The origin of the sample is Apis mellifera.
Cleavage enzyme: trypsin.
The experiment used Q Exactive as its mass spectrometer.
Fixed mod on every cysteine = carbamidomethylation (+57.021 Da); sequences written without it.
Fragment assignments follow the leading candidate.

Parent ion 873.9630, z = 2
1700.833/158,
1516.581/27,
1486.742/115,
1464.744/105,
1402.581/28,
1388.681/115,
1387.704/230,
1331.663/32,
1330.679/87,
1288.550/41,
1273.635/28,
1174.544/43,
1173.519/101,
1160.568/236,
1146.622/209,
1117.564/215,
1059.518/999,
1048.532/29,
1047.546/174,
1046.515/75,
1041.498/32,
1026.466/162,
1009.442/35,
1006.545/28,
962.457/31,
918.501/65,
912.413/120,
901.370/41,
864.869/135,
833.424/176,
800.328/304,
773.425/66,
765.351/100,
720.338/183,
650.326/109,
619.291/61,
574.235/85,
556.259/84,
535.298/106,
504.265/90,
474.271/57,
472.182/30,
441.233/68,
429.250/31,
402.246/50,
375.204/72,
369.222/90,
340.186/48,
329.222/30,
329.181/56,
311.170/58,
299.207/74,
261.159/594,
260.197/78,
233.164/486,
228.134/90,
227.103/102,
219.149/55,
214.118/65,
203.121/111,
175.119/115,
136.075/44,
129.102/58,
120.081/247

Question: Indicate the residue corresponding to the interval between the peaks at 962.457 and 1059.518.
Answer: They sit 97.061 apart, and that matches proline (P) (residue mass 97.053).

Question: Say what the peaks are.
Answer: 120.081 = immonium F | 129.102 = y1-H2O | 214.118 = internal VGG | 227.103 = internal PE | 228.134 = internal GGL | 233.164 = a2 | 260.197 = y2 | 261.159 = b2 | 329.181 = internal GGLT | 340.186 = internal PEI | 441.233 = internal LTPE | 474.271 = b5 | 504.265 = y4 | 556.259 = internal PEITD | 619.291 = y5 | 720.338 = y6 | 833.424 = y7 | 962.457 = y8 | 1041.498 = y9-H2O | 1059.518 = y9 | 1160.568 = y10 | 1273.635 = y11 | 1330.679 = y12 | 1387.704 = y13 | 1486.742 = y14

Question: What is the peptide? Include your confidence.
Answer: IFVGGLTPEITDEDIK (confidence 99%)